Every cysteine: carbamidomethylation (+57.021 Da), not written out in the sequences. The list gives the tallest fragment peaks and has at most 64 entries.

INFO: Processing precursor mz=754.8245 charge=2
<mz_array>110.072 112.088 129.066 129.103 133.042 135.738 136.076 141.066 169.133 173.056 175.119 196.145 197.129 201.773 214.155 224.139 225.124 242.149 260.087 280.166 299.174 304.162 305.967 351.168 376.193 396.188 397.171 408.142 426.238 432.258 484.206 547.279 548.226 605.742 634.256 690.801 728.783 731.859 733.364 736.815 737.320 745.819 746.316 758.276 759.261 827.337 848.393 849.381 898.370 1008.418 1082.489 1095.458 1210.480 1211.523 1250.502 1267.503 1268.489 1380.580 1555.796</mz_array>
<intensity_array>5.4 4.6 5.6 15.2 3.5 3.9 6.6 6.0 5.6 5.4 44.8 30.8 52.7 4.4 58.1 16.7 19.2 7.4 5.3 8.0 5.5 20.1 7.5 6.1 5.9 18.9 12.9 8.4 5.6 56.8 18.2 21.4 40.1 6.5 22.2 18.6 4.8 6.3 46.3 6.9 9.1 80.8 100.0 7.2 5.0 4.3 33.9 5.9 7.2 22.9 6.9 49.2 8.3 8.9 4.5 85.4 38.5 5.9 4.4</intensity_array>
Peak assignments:
* 175.119 = y1 +R
* 304.162 = y2 +E
* 432.258 = y3 +K
* 547.279 = y4 +D
* 733.364 = y5 +W
* 848.393 = y6 +D
* 1008.418 = y7 +C
* 1095.458 = y8 +S
* 548.226 = y8^2+
* 1210.480 = y9 +D
* 605.742 = y9^2+
* 1267.503 = y10 +G
* 634.256 = y10^2+
* 1380.580 = y11 +L
* 690.801 = y11^2+
* 242.149 = b2 +QL
* 299.174 = b3 +G
* 224.139 = b2-H2O
* 225.124 = b2-NH3
* 396.188 = b4-H2O
* 397.171 = b4-NH3
* 484.206 = b5-NH3
* 758.276 = b7-H2O
* 759.261 = b7-NH3
* 214.155 = a2
* 745.819 = precursor-H2O^2+
* 746.316 = precursor-NH3^2+
* 173.056 = int. GD
* 260.087 = int. GDS
* 112.088 = immonium R-NH3
* 133.042 = immonium C(cam)
Peptide: QLGDSCDWDKER
Conf.: almost certain, 99%
Precursor error: -1.1 ppm; Organism: Clostridioides difficile; Residues the ladder does not order: none

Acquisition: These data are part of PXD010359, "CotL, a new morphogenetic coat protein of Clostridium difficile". The sample was prepared from Clostridioides difficile 630. Recorded for this sample: strain: 630; material: spores; extract: total spore proteins, urea 8 M. Peptides were produced with trypsin as the protease. The instrument was Q Exactive HF, and the fragmentation method was HCD.